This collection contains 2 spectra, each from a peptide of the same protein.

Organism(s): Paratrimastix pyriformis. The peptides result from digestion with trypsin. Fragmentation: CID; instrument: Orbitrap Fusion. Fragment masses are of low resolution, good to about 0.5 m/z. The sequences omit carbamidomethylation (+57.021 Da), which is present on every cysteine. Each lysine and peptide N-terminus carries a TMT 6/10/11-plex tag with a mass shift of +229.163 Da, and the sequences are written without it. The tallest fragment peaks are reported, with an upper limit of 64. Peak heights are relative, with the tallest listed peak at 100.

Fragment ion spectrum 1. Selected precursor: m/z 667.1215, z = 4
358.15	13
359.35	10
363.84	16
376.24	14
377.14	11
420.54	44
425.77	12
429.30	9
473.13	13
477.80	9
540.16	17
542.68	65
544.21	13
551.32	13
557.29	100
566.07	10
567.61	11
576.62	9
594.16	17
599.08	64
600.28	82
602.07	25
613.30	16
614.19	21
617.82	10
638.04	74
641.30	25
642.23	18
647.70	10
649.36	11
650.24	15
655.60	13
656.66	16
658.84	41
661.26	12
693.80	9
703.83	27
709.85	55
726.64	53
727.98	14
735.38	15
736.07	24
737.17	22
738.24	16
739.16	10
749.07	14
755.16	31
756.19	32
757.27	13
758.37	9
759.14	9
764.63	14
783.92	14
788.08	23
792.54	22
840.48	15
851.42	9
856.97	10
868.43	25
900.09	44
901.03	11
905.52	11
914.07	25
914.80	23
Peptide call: QAIALLDELDKELNTYAMR (99%)
Ions assigned: b1 at 358.15; b2 at 429.30; y4 at 540.16; b9++ at 599.08; b4 at 613.30; y5 at 641.30; b10++ at 656.66; b5 or y10-H2O++ at 726.64; y10++ at 735.38; y6 at 755.16; y7 at 868.43; y13++ at 914.07

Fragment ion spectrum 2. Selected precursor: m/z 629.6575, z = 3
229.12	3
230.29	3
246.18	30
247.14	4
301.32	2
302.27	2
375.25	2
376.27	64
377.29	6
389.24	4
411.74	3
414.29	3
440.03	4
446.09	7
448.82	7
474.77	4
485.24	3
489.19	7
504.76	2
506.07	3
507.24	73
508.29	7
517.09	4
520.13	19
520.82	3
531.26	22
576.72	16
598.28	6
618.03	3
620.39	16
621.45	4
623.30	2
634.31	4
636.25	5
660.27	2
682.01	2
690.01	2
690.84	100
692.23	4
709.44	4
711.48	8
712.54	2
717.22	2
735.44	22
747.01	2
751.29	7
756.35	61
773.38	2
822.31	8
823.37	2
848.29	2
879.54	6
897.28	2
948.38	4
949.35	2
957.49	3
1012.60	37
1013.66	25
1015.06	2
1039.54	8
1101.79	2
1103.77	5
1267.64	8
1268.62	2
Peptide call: CVFDAGCLDLMK (99%)
Ions assigned: y1 at 376.27; y1 isotope at 377.29; b2 at 489.19; y6++ at 504.76; y2 at 507.24; y2 isotope at 508.29; b7++ at 520.13; b8++ at 576.72; y3 at 620.39; y3 isotope at 621.45; b9++ at 634.31; b3 at 636.25; b10++ at 690.84; y4 at 735.44; b4 at 751.29; b11++ at 756.35; b5 at 822.31; b5 isotope at 823.37; b6 at 879.54; b7 at 1039.54; b9 at 1267.64; b9 isotope at 1268.62

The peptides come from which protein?
Nucleolar protein 58 (PAPYR_4660, A0ABQ8URK7).

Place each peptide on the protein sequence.
CVFDAGCLDLMK (103-114), QAIALLDELDKELNTYAMR (158-176).

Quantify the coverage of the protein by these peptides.
31 of 445 residues covered (7%).